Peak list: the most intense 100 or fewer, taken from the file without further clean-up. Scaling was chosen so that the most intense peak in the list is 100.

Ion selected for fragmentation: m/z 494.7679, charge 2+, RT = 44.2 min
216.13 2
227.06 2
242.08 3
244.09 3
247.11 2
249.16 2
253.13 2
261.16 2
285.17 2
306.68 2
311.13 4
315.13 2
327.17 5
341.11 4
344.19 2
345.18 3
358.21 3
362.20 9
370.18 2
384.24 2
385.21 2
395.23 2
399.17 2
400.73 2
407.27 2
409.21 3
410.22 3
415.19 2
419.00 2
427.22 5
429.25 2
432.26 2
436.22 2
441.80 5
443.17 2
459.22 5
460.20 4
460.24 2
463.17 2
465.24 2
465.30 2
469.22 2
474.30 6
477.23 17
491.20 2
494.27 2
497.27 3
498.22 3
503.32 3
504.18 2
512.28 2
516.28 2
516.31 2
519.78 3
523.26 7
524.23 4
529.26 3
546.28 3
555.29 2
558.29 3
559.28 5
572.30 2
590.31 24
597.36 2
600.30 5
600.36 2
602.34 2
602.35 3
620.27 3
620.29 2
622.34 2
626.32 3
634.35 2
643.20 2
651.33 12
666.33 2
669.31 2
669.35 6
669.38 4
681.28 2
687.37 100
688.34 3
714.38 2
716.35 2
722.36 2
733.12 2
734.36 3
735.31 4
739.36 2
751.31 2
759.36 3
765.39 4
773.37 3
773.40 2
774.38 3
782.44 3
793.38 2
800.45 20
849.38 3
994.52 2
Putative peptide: STLPIDTNK
Confidence: confident, 99%
Other candidates: none found
Modifications: none
Chemical formula: C42H73N11O16
Monoisotopic mass: 987.5237 Da
Precursor error: -2.5 ppm
Intensity explained: 47%
Backbone bonds with an ion: 6 of 8
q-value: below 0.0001
Protein: Uncharacterized protein C24B11.08c (SPAC24B11.08c, Q09895)
Protein positions: 296-304
Protein's organism: Schizosaccharomyces pombe
Observed mass: 987.521 Da
Order not fixed by the main ion series: S1-T2, N8-K9
Annotated peaks: 261.16 [y2]; 362.20 [y3]; 477.23 [y4]; 590.31 [y5]; 687.37 [y6]; 344.19 [y6++]; 800.45 [y7]; 400.73 [y7++]; 345.18 [y3-NH3]; 459.22 [y4-H2O]; 460.20 [y4-NH3]; 572.30 [y5-H2O]; 669.35 [y6-H2O]; 782.44 [y7-H2O]; 427.22 [PIDT internal]

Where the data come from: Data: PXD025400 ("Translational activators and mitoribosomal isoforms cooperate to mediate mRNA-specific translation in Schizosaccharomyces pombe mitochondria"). The origin of the sample is Schizosaccharomyces pombe 927. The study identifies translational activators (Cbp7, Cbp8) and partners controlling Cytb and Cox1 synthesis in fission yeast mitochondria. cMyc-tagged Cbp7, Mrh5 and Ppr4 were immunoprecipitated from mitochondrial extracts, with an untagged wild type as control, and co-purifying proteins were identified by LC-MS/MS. Anti-cMyc immunoprecipitation from mitochondria (Mg2+), short SDS-PAGE migration, Coomassie staining, in-gel trypsin digestion; nanoElute C18 Aurora column 100 min gradient, timsTOF Pro PASEF DDA, m/z 100-1700. Digestion was done with trypsin. The spectra were recorded on timsTOF Pro.